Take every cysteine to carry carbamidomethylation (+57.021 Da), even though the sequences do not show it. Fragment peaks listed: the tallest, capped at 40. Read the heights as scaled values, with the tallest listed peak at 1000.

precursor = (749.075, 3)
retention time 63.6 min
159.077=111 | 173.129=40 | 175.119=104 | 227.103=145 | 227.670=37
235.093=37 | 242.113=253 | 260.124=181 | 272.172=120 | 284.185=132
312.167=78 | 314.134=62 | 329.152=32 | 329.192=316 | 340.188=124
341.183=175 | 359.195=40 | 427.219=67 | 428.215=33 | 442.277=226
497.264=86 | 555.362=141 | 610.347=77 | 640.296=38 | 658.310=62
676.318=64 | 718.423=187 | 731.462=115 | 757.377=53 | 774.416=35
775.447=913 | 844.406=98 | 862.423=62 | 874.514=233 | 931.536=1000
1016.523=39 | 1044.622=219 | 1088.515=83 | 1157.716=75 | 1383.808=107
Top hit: SATVSTEVSPELLGVGYIIGPR
Confidence in the match: 99%
Alternative assignments: none in contention
Mods: none
Chemical formula: C100H165N25O33
Explained intensity: 89%
Cleavages seen: 16 of 21
Species: Myxococcus xanthus
Measured neutral mass: 2244.203 Da
Residues whose order the peaks leave open: S1-A2, S5-E7, V8-S9, P10-E11
Interpreted peaks:
159.077 → b_2
175.119 → y_1
227.103 → int PE
242.113 → b_3-H2O
260.124 → b_3
272.172 → y_2
312.167 → y_3-NH3
314.134 → int SPE
329.192 → y_3
340.188 → int PEL
341.183 → b_4-H2O
359.195 → b_4
427.219 → int SPEL
428.215 → b_5-H2O
442.277 → y_4
555.362 → y_5
658.310 → b_7-H2O
676.318 → b_7
718.423 → y_6
757.377 → b_8-H2O
775.447 → y_7
844.406 → b_9-H2O
862.423 → b_9
874.514 → y_8
931.536 → y_9
1044.622 → y_10
1088.515 → b_11
1157.716 → y_11
1383.808 → y_13

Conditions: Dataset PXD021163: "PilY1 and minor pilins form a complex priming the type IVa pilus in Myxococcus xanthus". Species sampled: Myxococcus xanthus DK 1622. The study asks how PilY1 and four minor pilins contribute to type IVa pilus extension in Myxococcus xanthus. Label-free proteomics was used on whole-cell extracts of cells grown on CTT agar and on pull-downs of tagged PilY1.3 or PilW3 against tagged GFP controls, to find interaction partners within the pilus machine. Recorded for this sample: strain: DK1622 derivative. The protein sample was treated with trypsin for digestion. Data were collected on Q Exactive.